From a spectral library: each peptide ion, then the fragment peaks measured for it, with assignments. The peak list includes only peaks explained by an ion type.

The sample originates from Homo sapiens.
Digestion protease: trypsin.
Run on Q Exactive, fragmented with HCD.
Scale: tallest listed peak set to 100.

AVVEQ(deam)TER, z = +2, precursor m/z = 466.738
102.0552:2 <imm. E>
112.0870:1 <imm. R-NH3>
143.1176:72 <a2>
158.0923:2 <y1-NH3>
171.1125:37 <b2>
171.1490:4 <VV-CO internal>
175.1188:12 <y1>
199.1438:2 <VV internal>
201.1232:11 <VE-CO internal>
229.1181:10 <VE internal>
231.0973:2 <Q(deam)T internal>
270.1809:3 <b3>
287.1346:2 <y2-NH3>
304.1613:2 <y2>
358.1587:1 <VEQ(deam) internal>
381.6844:2 <y6++>
388.1816:2 <y3-NH3>
405.2086:12 <y3>
516.2401:4 <y4-H2O>
534.2505:35 <y4>
645.2820:9 <y5-H2O>
663.2924:66 <y5>
744.3499:2 <y6-H2O>
745.3373:2 <y6-NH3>
762.3602:100 <y6>
861.4299:2 <y7>
Confidence: 99%

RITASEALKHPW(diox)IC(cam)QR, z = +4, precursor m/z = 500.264
102.0553:53 <imm. E>
110.0715:88 <imm. H>
133.0430:39 <imm. C(cam)>
175.1190:74 <y1>
371.2400:13 <b3>
414.2814:17 <a4>
442.2769:46 <b4>
446.2109:61 <y6++>
463.2077:28 <y3>
514.7402:34 <y7++>
529.3093:31 <b5>
545.3113:59 <b10-H2O++>
576.2921:38 <y4>
658.3509:37 <b6>
670.8464:23 <y10++>
777.3350:23 <y5-NH3>
794.3612:28 <y5>
891.4124:100 <y6>
970.5677:19 <b9>
1028.4768:22 <y7>
Confidence: 90%

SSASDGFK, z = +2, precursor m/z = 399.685
120.0807:9 <imm. F>
129.1022:16 <y1-H2O>
130.0861:11 <y1-NH3>
131.0813:12 <SA-CO internal>
141.0654:1 <SA-H2O internal>
147.0762:69 <a2>
147.1126:19 <y1>
157.0605:18 <b2-H2O>
159.0764:10 <SA internal>
175.0713:37 <b2>
177.1020:1 <GF-CO internal>
203.0661:2 <SD internal>
205.0969:1 <GF internal>
228.0978:13 <b3-H2O>
260.0877:7 <SDG internal>
276.1700:3 <y2-H2O>
294.1808:12 <y2>
320.1225:1 <DGF internal>
331.1247:6 <ASDG internal>
347.1636:4 <y7-H2O++>
351.2023:42 <y3>
390.6790:3 <parent-H2O++>
407.1548:2 <SDGF internal>
466.2293:13 <y4>
535.2503:5 <y5-H2O>
553.2607:57 <y5>
606.2872:9 <y6-H2O>
624.2975:100 <y6>
693.3203:7 <y7-H2O>
711.3290:36 <y7>
Confidence: 99%